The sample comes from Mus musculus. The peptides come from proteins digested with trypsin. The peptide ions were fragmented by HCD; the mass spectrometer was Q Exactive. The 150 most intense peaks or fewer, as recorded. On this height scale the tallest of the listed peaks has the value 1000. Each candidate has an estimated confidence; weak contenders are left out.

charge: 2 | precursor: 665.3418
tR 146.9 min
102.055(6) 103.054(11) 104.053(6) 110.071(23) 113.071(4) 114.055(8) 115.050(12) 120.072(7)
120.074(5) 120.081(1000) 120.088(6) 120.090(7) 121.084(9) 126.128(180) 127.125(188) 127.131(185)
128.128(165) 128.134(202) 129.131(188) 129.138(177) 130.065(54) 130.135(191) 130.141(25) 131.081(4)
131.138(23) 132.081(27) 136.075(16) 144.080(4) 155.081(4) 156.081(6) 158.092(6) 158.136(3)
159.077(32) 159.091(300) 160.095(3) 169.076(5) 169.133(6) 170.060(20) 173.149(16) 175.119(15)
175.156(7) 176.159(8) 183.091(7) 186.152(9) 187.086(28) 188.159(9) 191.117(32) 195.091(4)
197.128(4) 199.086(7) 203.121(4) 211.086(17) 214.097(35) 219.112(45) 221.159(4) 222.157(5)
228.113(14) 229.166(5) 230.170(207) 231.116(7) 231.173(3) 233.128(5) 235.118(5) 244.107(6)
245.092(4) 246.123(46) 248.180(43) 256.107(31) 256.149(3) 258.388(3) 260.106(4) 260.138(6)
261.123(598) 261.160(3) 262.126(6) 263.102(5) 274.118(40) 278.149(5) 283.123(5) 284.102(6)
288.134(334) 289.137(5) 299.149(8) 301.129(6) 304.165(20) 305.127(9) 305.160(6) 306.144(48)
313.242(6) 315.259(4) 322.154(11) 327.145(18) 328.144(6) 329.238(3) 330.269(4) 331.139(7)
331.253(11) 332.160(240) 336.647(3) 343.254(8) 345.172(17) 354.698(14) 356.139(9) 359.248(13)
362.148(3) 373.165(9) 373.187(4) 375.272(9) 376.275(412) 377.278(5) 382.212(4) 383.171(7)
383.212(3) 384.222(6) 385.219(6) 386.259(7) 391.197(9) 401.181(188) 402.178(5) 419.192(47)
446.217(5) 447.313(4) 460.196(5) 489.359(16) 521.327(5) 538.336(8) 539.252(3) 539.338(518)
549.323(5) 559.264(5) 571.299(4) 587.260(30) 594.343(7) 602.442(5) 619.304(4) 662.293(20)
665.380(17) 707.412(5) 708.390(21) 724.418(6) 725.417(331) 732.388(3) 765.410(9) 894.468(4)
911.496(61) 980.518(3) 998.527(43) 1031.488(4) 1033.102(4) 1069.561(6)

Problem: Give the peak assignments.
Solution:
376.275 y1 +K[+229.1629]
539.338 y2 +Y
725.417 y3 +W
911.496 y4 +W
998.527 y5 +S
1069.561 y6 +A
114.055 b1 +[+42.0106]-A
261.123 b2 +F
332.160 b3 +A
419.192 b4 +S
359.248 y1-NH3
521.327 y2-H2O
708.390 y3-NH3
894.468 y4-NH3
980.518 y5-H2O
401.181 b4-H2O
587.260 b5-H2O
233.128 a2
304.165 a3
391.197 a4
131.081 int AS-CO
159.077 int AS
191.117 int FA-CO
219.112 int FA
246.123 int SW-CO
256.107 int SW-H2O
274.118 int SW
288.134 int FAS-H2O
306.144 int FAS
345.172 int WW-CO
373.165 int WW
460.196 int SWW
120.081 imm F
136.075 imm Y
159.091 imm W
230.170 whole tag
126.128 tag reporter
127.125 tag reporter
127.131 tag reporter
128.128 tag reporter
128.134 tag reporter
129.131 tag reporter
129.138 tag reporter
130.135 tag reporter
130.141 tag reporter
131.138 tag reporter
121.084 imm F 13C
160.095 imm W 13C
231.173 whole tag 13C
262.126 b2 13C
289.137 int FAS-H2O 13C
377.278 y1 13C

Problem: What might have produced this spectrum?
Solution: [+42.0106]-AFASWWYK[+229.1629] (99%)

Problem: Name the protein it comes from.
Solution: Isoform 6 of Calpastatin (Cast, P51125-6), residues 2 to 9.